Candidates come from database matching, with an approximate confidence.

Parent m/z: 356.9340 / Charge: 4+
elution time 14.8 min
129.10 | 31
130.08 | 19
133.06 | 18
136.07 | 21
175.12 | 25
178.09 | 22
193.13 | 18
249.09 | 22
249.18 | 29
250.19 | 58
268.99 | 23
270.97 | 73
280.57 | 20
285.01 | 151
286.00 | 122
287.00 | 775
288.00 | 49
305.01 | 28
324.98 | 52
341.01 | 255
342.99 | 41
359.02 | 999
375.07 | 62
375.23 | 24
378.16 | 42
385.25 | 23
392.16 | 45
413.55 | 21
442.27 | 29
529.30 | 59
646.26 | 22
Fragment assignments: y1 175.12 | y3 2+ 193.13 | b2-NH3 249.09 | y3 385.25 | b6 2+ 392.16 | y4 442.27 | y5 529.30 | b5 646.26
Suggested sequence: HQHDQHISGPLR
Chance of being right: 90%
Formula: C60H93N23O18 | Monoisotopic mass: 1423.7069 Da | Explained intensity: 8% | Cleavages seen: 6 of 11 | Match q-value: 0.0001 | Measured neutral mass: 1423.707 Da

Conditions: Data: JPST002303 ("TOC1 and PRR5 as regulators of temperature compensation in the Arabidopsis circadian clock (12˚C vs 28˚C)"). Sample organism: Arabidopsis thaliana. The proteins had been digested by trypsin. Instrument: Orbitrap Exploris 480; fragmentation: HCD.